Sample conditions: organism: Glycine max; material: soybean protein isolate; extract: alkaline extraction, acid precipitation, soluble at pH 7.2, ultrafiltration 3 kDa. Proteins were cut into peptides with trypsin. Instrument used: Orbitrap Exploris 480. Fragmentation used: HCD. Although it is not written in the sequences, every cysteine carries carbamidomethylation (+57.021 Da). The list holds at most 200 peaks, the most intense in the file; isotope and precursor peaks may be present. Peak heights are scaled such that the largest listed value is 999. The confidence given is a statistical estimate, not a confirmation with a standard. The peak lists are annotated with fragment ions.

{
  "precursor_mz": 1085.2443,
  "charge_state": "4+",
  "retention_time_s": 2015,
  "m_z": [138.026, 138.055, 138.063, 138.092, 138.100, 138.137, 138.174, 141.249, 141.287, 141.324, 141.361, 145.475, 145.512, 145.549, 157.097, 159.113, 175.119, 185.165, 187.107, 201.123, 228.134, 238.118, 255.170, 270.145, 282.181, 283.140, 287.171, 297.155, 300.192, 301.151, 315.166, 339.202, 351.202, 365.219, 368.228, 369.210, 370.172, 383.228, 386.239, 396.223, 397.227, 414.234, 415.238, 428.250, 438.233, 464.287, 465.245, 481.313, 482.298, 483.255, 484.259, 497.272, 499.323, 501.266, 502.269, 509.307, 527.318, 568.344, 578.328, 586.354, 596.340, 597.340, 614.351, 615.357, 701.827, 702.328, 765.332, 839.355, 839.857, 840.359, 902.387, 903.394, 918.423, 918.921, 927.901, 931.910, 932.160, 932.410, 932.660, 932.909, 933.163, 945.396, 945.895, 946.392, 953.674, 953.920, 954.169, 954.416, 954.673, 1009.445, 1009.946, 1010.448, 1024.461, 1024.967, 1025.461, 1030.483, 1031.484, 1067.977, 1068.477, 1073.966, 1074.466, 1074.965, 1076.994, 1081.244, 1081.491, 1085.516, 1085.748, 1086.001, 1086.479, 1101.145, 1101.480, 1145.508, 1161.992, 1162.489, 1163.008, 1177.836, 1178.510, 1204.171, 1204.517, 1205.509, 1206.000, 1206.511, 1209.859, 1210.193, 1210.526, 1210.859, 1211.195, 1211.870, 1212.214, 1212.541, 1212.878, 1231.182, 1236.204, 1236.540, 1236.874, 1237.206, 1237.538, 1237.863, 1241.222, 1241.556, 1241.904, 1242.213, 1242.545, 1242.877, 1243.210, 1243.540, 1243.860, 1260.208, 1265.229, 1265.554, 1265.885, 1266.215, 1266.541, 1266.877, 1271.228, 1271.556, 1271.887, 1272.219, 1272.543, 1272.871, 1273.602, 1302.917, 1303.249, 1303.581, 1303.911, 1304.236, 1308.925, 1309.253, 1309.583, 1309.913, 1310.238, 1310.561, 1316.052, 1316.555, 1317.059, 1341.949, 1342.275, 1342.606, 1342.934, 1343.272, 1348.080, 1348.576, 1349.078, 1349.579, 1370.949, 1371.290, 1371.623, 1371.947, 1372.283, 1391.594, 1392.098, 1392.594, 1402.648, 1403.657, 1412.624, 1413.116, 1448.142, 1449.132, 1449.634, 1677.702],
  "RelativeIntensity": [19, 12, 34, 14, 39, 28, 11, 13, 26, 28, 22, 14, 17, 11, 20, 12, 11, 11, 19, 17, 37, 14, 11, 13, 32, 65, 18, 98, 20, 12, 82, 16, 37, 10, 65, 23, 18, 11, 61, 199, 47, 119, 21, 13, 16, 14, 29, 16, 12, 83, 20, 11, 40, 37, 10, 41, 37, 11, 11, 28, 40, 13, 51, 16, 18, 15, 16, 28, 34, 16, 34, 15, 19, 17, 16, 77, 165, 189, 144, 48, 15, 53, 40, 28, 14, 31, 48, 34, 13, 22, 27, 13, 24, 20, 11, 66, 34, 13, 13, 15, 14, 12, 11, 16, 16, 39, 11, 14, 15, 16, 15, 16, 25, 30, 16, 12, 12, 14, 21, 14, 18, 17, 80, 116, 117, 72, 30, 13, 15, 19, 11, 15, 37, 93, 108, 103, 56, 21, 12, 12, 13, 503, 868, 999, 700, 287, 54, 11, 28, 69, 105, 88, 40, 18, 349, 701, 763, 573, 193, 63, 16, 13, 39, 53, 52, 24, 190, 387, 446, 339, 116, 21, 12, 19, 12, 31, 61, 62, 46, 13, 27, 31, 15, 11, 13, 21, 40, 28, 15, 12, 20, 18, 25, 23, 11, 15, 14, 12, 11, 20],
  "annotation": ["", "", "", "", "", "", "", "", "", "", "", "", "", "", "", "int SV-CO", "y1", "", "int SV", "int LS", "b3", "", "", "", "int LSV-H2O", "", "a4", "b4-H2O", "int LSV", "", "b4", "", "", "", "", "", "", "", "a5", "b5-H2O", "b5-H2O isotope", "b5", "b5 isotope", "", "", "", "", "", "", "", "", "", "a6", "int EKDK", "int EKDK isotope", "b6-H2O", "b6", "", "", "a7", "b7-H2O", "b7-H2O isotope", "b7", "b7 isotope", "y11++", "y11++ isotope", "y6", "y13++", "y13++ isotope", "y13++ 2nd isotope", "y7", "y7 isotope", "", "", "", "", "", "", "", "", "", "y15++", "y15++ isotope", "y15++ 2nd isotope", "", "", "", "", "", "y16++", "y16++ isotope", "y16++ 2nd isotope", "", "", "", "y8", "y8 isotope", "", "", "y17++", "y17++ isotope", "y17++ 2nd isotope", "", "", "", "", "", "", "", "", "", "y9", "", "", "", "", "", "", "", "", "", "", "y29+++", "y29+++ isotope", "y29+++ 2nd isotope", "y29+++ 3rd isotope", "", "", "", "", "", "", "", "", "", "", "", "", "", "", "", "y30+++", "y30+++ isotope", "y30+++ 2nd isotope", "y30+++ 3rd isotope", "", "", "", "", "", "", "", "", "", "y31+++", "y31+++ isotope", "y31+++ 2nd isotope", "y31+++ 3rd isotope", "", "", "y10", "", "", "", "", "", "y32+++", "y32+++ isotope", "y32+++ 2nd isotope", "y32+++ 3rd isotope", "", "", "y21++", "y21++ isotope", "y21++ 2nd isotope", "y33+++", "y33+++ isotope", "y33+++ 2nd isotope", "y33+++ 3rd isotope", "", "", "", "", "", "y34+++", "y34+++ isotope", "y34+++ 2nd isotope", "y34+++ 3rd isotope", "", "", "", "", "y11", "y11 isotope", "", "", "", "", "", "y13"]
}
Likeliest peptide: GGLSVISPPTEEQQQRPEEEEKPDCDEKDKHCQSQSR
Conf.: 90%
Next best: nothing close
Modified residues: only the fixed ones
Formula: C175H281N55O70S2
Calculated mass: 4336.9561 Da
Explained intensity: 69%
Bonds covered: 18 of 36
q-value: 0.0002
From protein: Glycinin G3 (GY3, P11828)
Position in protein: 259-295
Species: Glycine max
Measured neutral mass: 4336.948 Da